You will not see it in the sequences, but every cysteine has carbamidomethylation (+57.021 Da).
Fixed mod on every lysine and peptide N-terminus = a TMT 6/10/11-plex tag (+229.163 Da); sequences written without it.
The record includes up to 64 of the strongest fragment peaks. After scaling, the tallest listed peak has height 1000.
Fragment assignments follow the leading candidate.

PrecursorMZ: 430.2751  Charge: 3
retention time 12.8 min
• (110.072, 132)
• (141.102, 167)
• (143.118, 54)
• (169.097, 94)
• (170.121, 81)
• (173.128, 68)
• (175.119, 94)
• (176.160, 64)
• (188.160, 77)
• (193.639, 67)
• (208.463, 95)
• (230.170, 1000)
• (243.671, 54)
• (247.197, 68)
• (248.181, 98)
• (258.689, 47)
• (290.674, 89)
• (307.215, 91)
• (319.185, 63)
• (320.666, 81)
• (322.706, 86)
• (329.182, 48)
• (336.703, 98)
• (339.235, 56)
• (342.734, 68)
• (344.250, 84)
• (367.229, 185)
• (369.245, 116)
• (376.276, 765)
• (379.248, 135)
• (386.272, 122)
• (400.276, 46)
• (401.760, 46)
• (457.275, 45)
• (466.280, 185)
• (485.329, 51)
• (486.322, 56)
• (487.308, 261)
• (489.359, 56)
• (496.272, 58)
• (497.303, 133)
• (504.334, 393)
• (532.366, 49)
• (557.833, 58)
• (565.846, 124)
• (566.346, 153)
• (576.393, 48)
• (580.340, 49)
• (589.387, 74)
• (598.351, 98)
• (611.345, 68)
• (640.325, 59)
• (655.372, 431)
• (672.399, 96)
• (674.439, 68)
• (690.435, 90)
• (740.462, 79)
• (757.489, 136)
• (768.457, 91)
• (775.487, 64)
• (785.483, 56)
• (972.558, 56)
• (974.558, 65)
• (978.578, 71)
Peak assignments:
| m/z | ion |
|---|---|
| 376.276 | y1+ |
| 504.334 | y2+ |
| 674.439 | y4+ |
| 775.487 | y5+ |
| 386.272 | b1+ |
| 193.639 | b1++ |
| 672.399 | b4+ |
| 336.703 | b4++ |
| 785.483 | b5+ |
| 457.275 | b6++ |
| 486.322 | y2-H2O+ |
| 487.308 | y2-NH3+ |
| 497.303 | b2-NH3+ |
| 598.351 | b3-NH3+ |
| 655.372 | b4-NH3+ |
| 768.457 | b5-NH3+ |
| 757.489 | a5+ |
| 230.170 | tag ion |
Hits:
* RQTGIQK 0.99
Molecular formula: C50[13C]8H103N15[15N]2O15; Precursor mass error: +0.5 ppm; Cleavages seen: 6 of 6; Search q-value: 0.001; Observed mass: 1287.803 Da; Order not shown by the fragments: none

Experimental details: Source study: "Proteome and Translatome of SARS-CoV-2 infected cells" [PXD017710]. Organism(s): Homo sapiens. Conditions of this sample: run type: fraction series; material: cells; fraction: 6. Digestion: trypsin. MS2 spectra: HCD, acquired on Q Exactive HF.